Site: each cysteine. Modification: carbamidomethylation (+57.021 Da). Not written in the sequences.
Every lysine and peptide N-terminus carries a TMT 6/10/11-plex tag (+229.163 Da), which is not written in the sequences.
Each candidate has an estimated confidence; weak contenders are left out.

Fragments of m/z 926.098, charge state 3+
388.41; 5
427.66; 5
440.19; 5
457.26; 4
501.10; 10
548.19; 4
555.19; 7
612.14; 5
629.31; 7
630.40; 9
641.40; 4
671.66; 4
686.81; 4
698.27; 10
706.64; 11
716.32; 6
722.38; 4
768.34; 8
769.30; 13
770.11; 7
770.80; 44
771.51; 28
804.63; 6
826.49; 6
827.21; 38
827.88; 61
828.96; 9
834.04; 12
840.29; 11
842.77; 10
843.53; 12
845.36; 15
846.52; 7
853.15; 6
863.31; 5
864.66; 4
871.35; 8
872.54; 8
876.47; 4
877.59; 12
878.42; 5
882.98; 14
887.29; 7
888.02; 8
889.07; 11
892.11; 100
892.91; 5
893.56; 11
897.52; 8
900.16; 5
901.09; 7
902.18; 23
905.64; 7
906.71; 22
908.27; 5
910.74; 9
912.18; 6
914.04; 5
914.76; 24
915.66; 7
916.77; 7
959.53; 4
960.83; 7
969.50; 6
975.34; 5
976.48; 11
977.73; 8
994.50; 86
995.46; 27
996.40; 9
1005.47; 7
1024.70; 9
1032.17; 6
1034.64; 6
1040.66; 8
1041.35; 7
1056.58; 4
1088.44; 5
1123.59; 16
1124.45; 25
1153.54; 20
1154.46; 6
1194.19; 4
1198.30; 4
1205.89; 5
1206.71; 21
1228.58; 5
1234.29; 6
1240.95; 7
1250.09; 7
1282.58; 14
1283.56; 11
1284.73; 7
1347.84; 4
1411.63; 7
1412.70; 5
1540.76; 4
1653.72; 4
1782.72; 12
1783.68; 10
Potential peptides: {"ASSPPY[Phospho]GALEEELEPEPSAFSFL": 0.75, "ASS[Phospho]PPYGALEEELEPEPSAFSFL": 0.20}
Source protein: Spermatogenesis-associated protein 2-like protein (Spata2l, Q8BNN1) | Location: 287-309 | Species: Mus musculus | Neutral mass: 2775.272 Da
Assignments for the leading candidate:
457.26,b3-H2O+
641.40,a5+
706.64,b11++
768.34,y7+
770.80,b12++
827.88,b13++
882.98,b14-H2O++
892.11,b14++
897.52,y8+
969.50,b7+
976.48,y9-H2O+
994.50,y9+
995.46,y9+ iso1
1123.59,y10+
1153.54,b9+
1154.46,b9+ iso1
1282.58,b10+
1283.56,b10+ iso1
1411.63,b11+
1412.70,b11+ iso1
1540.76,b12+
1653.72,b13+
1782.72,b14+
1783.68,b14+ iso1

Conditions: Source species: Mus musculus. Striatum lysed in RIPA, acetone precipitated, reduced/alkylated, trypsin digested, TMT labelled and pooled; phosphopeptides enriched with Fe-NTA; nanoLC on PepMap C18 (240 min gradient), Orbitrap Fusion SPS-MS3. The protease used was trypsin. Tandem mass spectra were obtained on Orbitrap Fusion by means of CID fragmentation. Fragment masses are of low resolution, good to about 0.5 m/z.